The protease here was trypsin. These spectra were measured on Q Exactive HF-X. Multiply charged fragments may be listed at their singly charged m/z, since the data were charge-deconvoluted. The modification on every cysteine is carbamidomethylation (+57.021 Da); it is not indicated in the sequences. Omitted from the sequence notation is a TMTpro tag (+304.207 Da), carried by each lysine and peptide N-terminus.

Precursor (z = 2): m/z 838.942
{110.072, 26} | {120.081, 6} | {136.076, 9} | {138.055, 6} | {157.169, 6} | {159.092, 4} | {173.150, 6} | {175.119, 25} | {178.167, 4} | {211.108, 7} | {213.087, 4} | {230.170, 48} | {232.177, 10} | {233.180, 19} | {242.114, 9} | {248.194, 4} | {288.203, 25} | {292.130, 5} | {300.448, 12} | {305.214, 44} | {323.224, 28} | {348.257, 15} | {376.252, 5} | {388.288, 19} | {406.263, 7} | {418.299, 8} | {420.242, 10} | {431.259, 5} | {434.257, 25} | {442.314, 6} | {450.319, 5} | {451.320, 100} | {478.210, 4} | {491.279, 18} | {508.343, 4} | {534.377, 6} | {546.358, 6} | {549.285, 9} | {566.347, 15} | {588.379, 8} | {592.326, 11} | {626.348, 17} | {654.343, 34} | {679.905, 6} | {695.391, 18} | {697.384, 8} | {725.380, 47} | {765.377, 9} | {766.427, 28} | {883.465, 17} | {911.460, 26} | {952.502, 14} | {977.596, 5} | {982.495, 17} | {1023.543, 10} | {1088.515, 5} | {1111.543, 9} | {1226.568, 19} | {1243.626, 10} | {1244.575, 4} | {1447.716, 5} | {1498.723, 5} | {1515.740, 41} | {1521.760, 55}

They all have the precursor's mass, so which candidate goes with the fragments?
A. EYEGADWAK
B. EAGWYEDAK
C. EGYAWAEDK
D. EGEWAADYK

C, sequence EGYAWAEDK. Series b and y, matched ions: 4 for A, 6 for B, 15 for C and 5 for D.

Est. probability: 99%
Assignments: Y immonium 136.076, W immonium 159.092, GYA internal 292.130, cleaved tag 305.214, a1 406.263, b1 434.257, y1 451.320, GYAW internal 478.210, b2 491.279, y2 566.347, a3 626.348, b3 654.343, y3 695.391, a4 697.384, b4 725.380, y4 766.427, a5 883.465, b5 911.460, y5 952.502, b6 982.495, y6 1023.543, b7 1111.543, b8 1226.568, y8 1243.626